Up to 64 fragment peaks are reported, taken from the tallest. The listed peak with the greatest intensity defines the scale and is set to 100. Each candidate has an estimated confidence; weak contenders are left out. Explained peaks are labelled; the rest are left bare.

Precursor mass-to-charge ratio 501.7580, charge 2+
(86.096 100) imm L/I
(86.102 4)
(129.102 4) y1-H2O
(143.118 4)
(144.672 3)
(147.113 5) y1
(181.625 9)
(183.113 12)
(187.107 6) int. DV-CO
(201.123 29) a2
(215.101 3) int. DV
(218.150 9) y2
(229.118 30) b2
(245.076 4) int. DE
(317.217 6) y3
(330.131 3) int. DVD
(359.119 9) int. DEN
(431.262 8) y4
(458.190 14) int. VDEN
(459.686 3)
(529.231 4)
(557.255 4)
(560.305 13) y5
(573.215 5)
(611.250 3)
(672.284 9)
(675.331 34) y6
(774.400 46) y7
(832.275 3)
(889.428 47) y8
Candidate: IDVDENVAK 99%
Mods: none | Mass error: -1.5 ppm | Matched intensity: 85% | Bonds covered: 8 of 8 | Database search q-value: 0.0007 | Neutral mass: 1001.501 Da | Order not fixed by the main ion series: none

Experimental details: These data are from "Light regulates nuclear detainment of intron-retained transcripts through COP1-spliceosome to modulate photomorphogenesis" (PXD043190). Source species: Arabidopsis thaliana. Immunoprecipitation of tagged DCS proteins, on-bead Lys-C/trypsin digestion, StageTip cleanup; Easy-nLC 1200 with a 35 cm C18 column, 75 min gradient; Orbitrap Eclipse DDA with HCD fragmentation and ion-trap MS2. Sample conditions: genotype: DCS1 overexpression (YFP tag); treatment: immunoprecipitation bait DCS1 (YFP tag). The peptides come from proteins digested with trypsin. The peptide ions were fragmented by HCD.